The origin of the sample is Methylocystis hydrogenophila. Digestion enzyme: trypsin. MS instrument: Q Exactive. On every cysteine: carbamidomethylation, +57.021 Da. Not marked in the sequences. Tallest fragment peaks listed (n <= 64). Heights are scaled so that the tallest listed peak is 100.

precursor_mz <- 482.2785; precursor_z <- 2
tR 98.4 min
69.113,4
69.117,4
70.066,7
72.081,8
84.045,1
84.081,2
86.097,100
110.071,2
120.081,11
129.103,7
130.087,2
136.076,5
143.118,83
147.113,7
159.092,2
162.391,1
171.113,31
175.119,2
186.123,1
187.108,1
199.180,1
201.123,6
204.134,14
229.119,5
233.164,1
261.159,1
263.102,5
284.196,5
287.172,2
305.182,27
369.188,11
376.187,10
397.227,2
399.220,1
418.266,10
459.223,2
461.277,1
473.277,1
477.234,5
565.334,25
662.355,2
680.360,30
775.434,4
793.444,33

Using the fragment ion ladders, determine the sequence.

Since the precursor at m/z 482.2785 has charge 2+, its neutral mass is 962.542 Da.

For the y series, read from the C-terminus and start from water plus a proton (19.018):
y1 147.113: +128.095 = K
y2 204.134: +57.021 = G
y3 305.182: +101.048 = T
y4 418.266: +113.084 = L/I
y5 565.334: +147.068 = F
y6 680.360: +115.026 = D
y7 793.444: +113.084 = L/I
Taking the last y ion from MH+ leaves 170.11 = possibly A + V, or G + L/I (order not shown)

b ladder (N-terminus first), start = proton (1.007):
b2 171.113: +170.106 = possibly A + V, or G + L/I (order not shown)
b3 284.196: +113.083 = L/I
b4 399.220: +115.024 = D

Putting the steps together: <170.106>LDFLTGK. This is not a full sequence. Mass does not tell L from I, so L stands for either.

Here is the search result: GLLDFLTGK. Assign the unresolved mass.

170.106 Da is GL, whose residues add up to 170.106.
Calculated mass 962.544 Da; observed 962.542 Da.

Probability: 99%
Annotation:
84.081,imm(K-NH3)
86.097,imm(L/I)
120.081,imm(F)
129.103,y1-H2O
130.087,y1-NH3
143.118,a2
147.113,y1
171.113,b2
186.123,y2-H2O
187.108,y2-NH3
201.123,y4-NH3^2
204.134,y2
229.119,LD internal
233.164,FL-CO internal
261.159,FL internal
263.102,DF internal
284.196,b3
287.172,y3-H2O
305.182,y3
376.187,LDF internal
397.227,y7^2
399.220,b4
418.266,y4
473.277,precursor-H2O^2
477.234,DFLT internal
565.334,y5
662.355,y6-H2O
680.360,y6
775.434,y7-H2O
793.444,y7